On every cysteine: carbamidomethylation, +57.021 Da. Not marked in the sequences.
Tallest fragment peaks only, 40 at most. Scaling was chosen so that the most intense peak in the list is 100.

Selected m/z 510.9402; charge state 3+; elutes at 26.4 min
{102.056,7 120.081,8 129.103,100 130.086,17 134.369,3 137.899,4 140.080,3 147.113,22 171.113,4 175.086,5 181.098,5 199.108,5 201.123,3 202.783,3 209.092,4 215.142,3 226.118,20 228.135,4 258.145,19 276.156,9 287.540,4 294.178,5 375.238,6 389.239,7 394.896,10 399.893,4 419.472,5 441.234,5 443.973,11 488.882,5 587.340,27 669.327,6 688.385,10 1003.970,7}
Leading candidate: DKDAGKDLTPTIEK, fairly high, 90%
Mods: none
Elemental formula: C65H111N17O25
Calculated monoisotopic mass: 1529.7937 Da
Precursor error: +3.3 ppm
Intensity explained: 69%
Backbone bonds with an ion: 5 of 13
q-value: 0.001
Precursor neutral mass: 1529.799 Da
Order taken from the database: D1-L8, P10-T11
Peak annotations:
{102.056,7[imm E] 120.081,8[?] 129.103,100[y1-H2O] 130.086,17[y1-NH3] 134.369,3[?] 137.899,4[?] 140.080,3[?] 147.113,22[y1] 171.113,4[?] 175.086,5[?] 181.098,5[?] 199.108,5[?] 201.123,3[?] 202.783,3[?] 209.092,4[?] 215.142,3[?] 226.118,20[b2-H2O] 228.135,4[?] 258.145,19[y2-H2O] 276.156,9[y2] 287.540,4[?] 294.178,5[y5++] 375.238,6[?] 389.239,7[y3] 394.896,10[?] 399.893,4[?] 419.472,5[?] 441.234,5[int PTIE] 443.973,11[?] 488.882,5[?] 587.340,27[y5] 669.327,6[?] 688.385,10[y6] 1003.970,7[?]}

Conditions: The proteins had been digested by trypsin. The mass spectrometer was Q Exactive.